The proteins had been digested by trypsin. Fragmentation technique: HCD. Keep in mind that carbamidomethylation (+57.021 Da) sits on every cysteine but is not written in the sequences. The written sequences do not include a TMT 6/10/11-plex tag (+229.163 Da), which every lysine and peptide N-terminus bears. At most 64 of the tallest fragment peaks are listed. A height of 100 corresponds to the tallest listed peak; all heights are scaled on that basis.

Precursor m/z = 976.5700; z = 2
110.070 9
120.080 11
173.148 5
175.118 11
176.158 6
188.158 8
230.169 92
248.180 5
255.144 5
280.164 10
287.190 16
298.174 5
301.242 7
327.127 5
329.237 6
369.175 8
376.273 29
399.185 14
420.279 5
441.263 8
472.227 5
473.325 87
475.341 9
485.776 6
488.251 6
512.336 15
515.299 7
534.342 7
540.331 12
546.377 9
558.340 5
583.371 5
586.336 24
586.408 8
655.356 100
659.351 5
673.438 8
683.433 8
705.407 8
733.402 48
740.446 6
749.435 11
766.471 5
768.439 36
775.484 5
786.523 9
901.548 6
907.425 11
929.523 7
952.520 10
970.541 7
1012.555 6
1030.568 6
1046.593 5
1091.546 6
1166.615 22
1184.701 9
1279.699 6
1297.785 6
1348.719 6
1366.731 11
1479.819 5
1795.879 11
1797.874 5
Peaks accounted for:
whole tag 230.169
int. LPS-H2O 280.164
b1 287.190
int. LPS 298.174
int. PGVD 369.175
y1 376.273
int. PSVD 399.185
b3 441.263
y2 473.325
a4 512.336
b4 540.331
y3 586.408
b5 655.356
y4 673.438
a6 740.446
b6 768.439
y5 786.523
y6 901.548
b8 952.520
b10 1166.615
y9 1184.701
b11 1279.699
y10 1297.785
b12-H2O 1348.719
b12 1366.731
b13 1479.819
Likeliest peptide: GPGVDLPSVDLSLPK
Confidence in the match: confident, 99%
Calculated mass: 1951.1396 Da; Mass error: -7.2 ppm